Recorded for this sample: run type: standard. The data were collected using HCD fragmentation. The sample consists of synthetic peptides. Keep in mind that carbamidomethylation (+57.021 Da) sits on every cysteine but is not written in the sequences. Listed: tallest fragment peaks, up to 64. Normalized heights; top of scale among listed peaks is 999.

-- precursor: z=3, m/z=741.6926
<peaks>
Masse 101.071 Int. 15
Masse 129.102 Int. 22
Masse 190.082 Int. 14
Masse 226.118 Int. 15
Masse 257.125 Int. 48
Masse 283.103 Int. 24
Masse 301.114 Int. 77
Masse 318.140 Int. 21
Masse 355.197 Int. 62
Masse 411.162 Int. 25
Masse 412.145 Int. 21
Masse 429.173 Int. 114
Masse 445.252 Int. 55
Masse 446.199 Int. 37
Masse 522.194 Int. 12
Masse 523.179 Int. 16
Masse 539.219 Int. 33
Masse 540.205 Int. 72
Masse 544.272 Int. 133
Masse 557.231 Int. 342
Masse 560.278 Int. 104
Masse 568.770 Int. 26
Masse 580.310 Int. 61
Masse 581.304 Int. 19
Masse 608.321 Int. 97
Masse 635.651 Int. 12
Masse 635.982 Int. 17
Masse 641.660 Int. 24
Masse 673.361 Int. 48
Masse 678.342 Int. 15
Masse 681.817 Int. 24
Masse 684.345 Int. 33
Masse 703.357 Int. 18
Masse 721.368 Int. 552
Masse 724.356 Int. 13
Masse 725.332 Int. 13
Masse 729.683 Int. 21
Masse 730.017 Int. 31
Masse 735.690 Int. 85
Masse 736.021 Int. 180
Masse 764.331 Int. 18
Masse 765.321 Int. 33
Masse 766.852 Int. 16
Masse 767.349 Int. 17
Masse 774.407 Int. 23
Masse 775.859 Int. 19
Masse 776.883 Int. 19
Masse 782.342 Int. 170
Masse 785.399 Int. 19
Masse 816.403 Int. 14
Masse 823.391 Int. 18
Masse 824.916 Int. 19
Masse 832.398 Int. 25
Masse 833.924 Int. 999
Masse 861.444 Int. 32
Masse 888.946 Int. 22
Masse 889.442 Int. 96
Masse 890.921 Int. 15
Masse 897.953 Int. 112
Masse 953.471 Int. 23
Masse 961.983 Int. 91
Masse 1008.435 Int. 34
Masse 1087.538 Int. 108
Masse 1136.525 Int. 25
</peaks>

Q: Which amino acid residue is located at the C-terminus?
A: R (arginine).

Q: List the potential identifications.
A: DGQQQPQPEKPESTLDGAAAR (99%)

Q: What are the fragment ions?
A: {"y5": 445.252, "y6": 560.278, "y7": 673.361, "y8": 774.407, "y9": 861.444, "y11": 1087.538, "y11 2+": 544.272, "y12 2+": 608.321, "y14 2+": 721.368, "y15 2+": 785.399, "y16 2+": 833.924, "y17 2+": 897.953, "y18 2+": 961.983, "y18 3+": 641.660, "y19 3+": 684.345, "b3": 301.114, "b4": 429.173, "b5": 557.231, "b7": 782.342, "b9": 1008.435, "b10": 1136.525, "b10 2+": 568.770, "b12 2+": 681.817, "b13 2+": 725.332, "b14 2+": 775.859, "b15 2+": 832.398, "y15-NH3 2+": 776.883, "y16-H2O 2+": 824.916, "y17-H2O 2+": 888.946, "y17-NH3 2+": 889.442, "y18-NH3 2+": 953.471, "b3-H2O": 283.103, "b4-H2O": 411.162, "b4-NH3": 412.145, "b5-H2O": 539.219, "b5-NH3": 540.205, "b7-H2O": 764.331, "b7-NH3": 765.321, "b14-H2O 2+": 766.852, "b14-NH3 2+": 767.349, "b15-H2O 2+": 823.391, "p-H2O 3+": 735.690, "p-NH3 3+": 736.021, "internal QP": 226.118, "internal QQ": 257.125, "internal PEK": 355.197, "internal PQPEK": 580.310, "immonium Q": 101.071}